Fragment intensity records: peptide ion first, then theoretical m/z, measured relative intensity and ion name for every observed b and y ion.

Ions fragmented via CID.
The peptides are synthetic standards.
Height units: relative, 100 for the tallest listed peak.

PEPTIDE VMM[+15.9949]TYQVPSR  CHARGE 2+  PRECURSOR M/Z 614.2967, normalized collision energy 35
1053.474:13 [b_9],
997.477:31 [y_8],
966.442:8 [b_8],
869.390:69 [b_7],
850.442:40 [y_7],
770.321:26 [b_6],
749.394:22 [y_6],
642.263:19 [b_5],
586.331:89 [y_5],
564.762:19 [y_9++],
479.199:12 [b_4],
458.272:41 [y_4],
378.152:18 [b_3],
375.201:3 [y_6++],
359.204:100 [y_3],
262.151:9 [y_2],
231.116:6 [b_2],
175.119:3 [y_1]

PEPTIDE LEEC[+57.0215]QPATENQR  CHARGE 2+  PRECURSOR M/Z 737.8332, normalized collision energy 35
1361.575:1 [y_11],
1300.547:2 [b_11],
1232.532:4 [y_10],
1172.489:1 [b_10],
1103.490:8 [y_9],
1058.446:6 [b_9],
943.459:14 [y_8],
929.403:6 [b_8],
828.356:8 [b_7],
815.401:100 [y_7],
757.319:1 [b_6],
718.348:4 [y_6],
681.291:2 [y_11++],
660.266:29 [b_5],
647.311:19 [y_5],
616.770:13 [y_10++],
552.249:5 [y_9++],
546.263:16 [y_4],
532.207:6 [b_4],
472.233:1 [y_8++],
417.220:11 [y_3],
408.204:1 [y_7++],
372.177:4 [b_3],
359.678:1 [y_6++],
303.178:2 [y_2],
243.134:3 [b_2]

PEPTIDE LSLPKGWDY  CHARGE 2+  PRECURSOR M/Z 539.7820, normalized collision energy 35
965.473:7 [y_8],
897.483:26 [b_8],
878.441:32 [y_7],
782.456:12 [b_7],
765.357:100 [y_6],
668.304:2 [y_5],
596.377:1 [b_6],
483.240:1 [y_8++],
483.187:1 [y_3],
449.245:9 [b_8++],
439.724:35 [y_7++],
411.260:1 [b_4],
391.732:1 [b_7++],
383.182:1 [y_6++],
314.207:4 [b_3],
297.108:9 [y_2],
201.123:9 [b_2],
182.081:8 [y_1]

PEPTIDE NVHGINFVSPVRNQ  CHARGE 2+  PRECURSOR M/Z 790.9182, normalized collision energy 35
1466.786:1 [y_13],
1434.760:1 [b_13],
1367.718:5 [y_12],
1320.717:2 [b_12],
1230.659:35 [y_11],
1173.637:8 [y_10],
1164.616:5 [b_11],
1065.548:1 [b_10],
1060.553:30 [y_9],
968.495:10 [b_9],
946.510:12 [y_8],
881.463:23 [b_8],
799.442:12 [y_7],
782.394:27 [b_7],
733.897:4 [y_13++],
717.884:11 [b_13++],
700.374:43 [y_6],
684.363:100 [y_12++],
660.862:5 [b_12++],
635.326:6 [b_6],
615.833:1 [y_11++],
613.342:24 [y_5],
587.322:1 [y_10++],
533.277:1 [b_10++],
521.283:10 [b_5],
516.289:1 [y_4],
473.759:1 [y_8++],
441.235:1 [b_8++],
417.220:5 [y_3],
408.199:5 [b_4],
400.225:1 [y_7++],
351.178:5 [b_3],
261.119:1 [y_2]

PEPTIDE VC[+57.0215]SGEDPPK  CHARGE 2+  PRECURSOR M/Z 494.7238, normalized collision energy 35
889.372:2 [y_8],
842.335:1 [b_8],
745.282:1 [b_7],
729.341:46 [y_7],
648.229:66 [b_6],
642.309:6 [y_6],
585.288:1 [y_5],
533.202:2 [b_5],
456.245:3 [y_4],
445.190:9 [y_8++],
404.160:1 [b_4],
365.174:1 [y_7++],
347.138:1 [b_3],
341.218:100 [y_3],
293.148:1 [y_5++],
260.106:9 [b_2],
244.166:3 [y_2],
147.113:1 [y_1]

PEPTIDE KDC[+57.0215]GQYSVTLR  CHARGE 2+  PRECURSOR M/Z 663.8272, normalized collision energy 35
1198.552:100 [y_10],
1152.535:9 [b_10],
1083.525:74 [y_9],
1039.451:6 [b_9],
938.404:12 [b_8],
923.495:54 [y_8],
866.473:17 [y_7],
839.335:4 [b_7],
752.303:9 [b_6],
738.414:66 [y_6],
599.780:3 [y_10++],
589.240:6 [b_5],
575.351:46 [y_5],
542.266:4 [y_9++],
520.229:1 [b_9++],
488.319:13 [y_4],
462.251:1 [y_8++],
461.181:6 [b_4],
433.740:1 [y_7++],
420.171:1 [b_7++],
404.160:4 [b_3],
389.251:22 [y_3],
295.124:1 [b_5++],
288.203:4 [y_2],
288.179:4 [y_5++],
244.129:9 [b_2]

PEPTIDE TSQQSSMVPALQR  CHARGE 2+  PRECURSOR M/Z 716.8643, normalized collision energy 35
1258.610:3 [b_12],
1244.642:1 [y_11],
1130.551:4 [b_11],
1116.583:6 [y_10],
1017.467:3 [b_10],
988.524:12 [y_9],
946.430:2 [b_9],
901.492:10 [y_8],
849.377:46 [b_8],
814.460:14 [y_7],
750.309:7 [b_7],
683.420:23 [y_6],
666.340:5 [y_12++],
622.824:9 [y_11++],
619.268:4 [b_6],
584.352:100 [y_5],
532.236:5 [b_5],
487.299:5 [y_4],
451.250:2 [y_8++],
445.204:6 [b_4],
416.262:3 [y_3],
342.214:2 [y_6++],
317.146:1 [b_3],
303.178:4 [y_2]

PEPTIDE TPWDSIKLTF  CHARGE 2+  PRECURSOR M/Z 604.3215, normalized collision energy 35
1106.588:2 [y_9],
1042.557:29 [b_9],
1009.535:42 [y_8],
941.509:46 [b_8],
828.425:24 [b_7],
823.456:48 [y_7],
708.429:51 [y_6],
700.330:22 [b_6],
621.397:16 [y_5],
587.246:11 [b_5],
553.798:100 [y_9++],
521.782:48 [b_9++],
508.313:70 [y_4],
505.271:36 [y_8++],
500.214:32 [b_4],
471.258:13 [b_8++],
414.716:5 [b_7++],
412.232:1 [y_7++],
385.187:15 [b_3],
380.218:6 [y_3],
311.202:1 [y_5++],
267.134:33 [y_2],
199.108:8 [b_2]

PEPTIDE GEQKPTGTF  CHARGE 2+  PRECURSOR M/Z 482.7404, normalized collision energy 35
907.452:1 [y_8],
799.394:65 [b_8],
778.409:62 [y_7],
698.347:11 [b_7],
650.351:64 [y_6],
641.325:13 [b_6],
540.278:2 [b_5],
522.256:44 [y_5],
454.230:2 [y_8++],
443.225:14 [b_4],
425.203:7 [y_4],
400.201:17 [b_8++],
389.708:100 [y_7++],
349.677:1 [b_7++],
325.679:1 [y_6++],
324.155:5 [y_3],
315.130:28 [b_3],
267.134:9 [y_2],
222.116:1 [b_4++],
187.071:31 [b_2],
166.086:36 [y_1]

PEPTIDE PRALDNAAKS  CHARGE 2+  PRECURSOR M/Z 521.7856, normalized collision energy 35
945.511:1 [y_9],
937.521:1 [b_9],
809.426:100 [b_8],
789.410:3 [y_8],
738.389:17 [b_7],
718.373:1 [y_7],
667.352:5 [b_6],
605.289:1 [y_6],
553.309:26 [b_5],
490.262:18 [y_5],
473.259:2 [y_9++],
469.264:32 [b_9++],
438.282:3 [b_4],
405.217:3 [b_8++],
395.209:2 [y_8++],
376.219:1 [y_4],
369.698:3 [b_7++],
334.180:2 [b_6++],
325.198:2 [b_3],
305.182:2 [y_3],
303.148:1 [y_6++],
277.158:1 [b_5++],
254.161:1 [b_2],
234.145:6 [y_2]

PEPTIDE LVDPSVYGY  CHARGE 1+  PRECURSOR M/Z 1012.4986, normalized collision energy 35
899.415:1 [y_8],
831.425:44 [b_8],
800.346:40 [y_7],
774.403:100 [b_7],
685.319:88 [y_6],
611.340:73 [b_6],
588.266:1 [y_5],
512.271:12 [b_5],
501.234:2 [y_4],
425.239:1 [b_4],
402.166:3 [y_3],
328.187:2 [b_3]